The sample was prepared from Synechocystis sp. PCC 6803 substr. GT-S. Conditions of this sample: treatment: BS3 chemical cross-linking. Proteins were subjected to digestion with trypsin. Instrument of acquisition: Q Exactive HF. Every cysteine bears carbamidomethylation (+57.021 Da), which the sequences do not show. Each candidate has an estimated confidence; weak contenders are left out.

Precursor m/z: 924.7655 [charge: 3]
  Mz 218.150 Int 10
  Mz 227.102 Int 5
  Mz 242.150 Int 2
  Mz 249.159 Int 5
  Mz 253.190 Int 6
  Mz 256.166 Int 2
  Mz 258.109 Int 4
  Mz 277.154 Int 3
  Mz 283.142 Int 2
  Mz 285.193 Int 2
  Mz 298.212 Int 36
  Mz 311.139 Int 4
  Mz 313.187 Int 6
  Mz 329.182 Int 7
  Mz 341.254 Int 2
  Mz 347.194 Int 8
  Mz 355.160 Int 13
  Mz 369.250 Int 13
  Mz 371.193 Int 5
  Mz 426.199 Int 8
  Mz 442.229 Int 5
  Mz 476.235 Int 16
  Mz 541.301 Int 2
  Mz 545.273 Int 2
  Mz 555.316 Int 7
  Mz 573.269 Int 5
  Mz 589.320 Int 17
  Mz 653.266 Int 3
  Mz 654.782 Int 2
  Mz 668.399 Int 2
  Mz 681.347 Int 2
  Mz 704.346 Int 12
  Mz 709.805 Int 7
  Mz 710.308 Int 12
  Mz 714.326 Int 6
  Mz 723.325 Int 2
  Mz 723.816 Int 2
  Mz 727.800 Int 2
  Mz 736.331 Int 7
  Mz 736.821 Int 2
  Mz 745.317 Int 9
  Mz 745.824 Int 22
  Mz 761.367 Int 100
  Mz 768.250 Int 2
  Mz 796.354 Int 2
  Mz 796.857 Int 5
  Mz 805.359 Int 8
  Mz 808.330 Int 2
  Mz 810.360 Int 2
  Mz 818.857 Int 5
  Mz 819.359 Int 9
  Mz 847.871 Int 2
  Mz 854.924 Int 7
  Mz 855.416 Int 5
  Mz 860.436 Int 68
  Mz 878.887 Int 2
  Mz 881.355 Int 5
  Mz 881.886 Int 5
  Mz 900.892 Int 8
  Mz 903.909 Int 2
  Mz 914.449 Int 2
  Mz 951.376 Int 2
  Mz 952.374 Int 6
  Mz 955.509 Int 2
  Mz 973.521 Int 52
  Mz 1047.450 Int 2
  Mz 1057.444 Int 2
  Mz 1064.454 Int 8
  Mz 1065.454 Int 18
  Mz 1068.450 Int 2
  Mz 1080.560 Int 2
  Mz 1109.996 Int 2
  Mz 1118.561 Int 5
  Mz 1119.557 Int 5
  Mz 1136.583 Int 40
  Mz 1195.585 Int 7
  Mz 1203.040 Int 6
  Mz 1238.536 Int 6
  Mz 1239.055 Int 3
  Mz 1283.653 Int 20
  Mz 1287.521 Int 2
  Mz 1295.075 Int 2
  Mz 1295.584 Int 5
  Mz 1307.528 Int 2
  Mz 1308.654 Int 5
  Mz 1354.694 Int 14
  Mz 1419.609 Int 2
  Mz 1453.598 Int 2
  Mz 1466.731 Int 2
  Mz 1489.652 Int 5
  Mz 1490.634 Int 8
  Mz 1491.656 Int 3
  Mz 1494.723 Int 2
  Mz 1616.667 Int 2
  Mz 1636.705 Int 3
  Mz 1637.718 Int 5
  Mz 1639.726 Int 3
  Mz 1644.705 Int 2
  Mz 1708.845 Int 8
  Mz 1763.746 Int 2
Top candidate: AILAGELDDLPEQAFYLVGDIEEAK and an iron(III) ion in place of three protons (+52.911 Da), position not fixed by the fragments, high
From protein: ATP synthase subunit beta (atpD, P26527)
Protein's organism: Synechocystis sp.
Ion assignments: 218.150 [y2], 227.102 [PE internal], 242.150 [LAG internal], 249.159 [YL-CO internal], 258.109 [EQ internal], 277.154 [YL internal], 283.142 [FY-CO internal], 298.212 [b3], 311.139 [FY internal], 329.182 [y3-H2O], 341.254 [a4], 347.194 [y3], 355.160 [PEQ internal], 369.250 [b4], 371.193 [LAGE internal], 426.199 [PEQA internal], 476.235 [y4], 555.316 [b6], 573.269 [PEQAF internal], 589.320 [y5], 668.399 [b7], 704.346 [y6], 736.331 [PEQAFY internal], 761.367 [y7], 854.924 [y15(2+)], 860.436 [y8], 955.509 [y9-H2O], 973.521 [y9], 1064.454 [b10], 1119.557 [y10-NH3], 1136.583 [y10], 1283.653 [y11], 1354.694 [y12], 1489.652 [b14], 1636.705 [b15], 1708.845 [y15]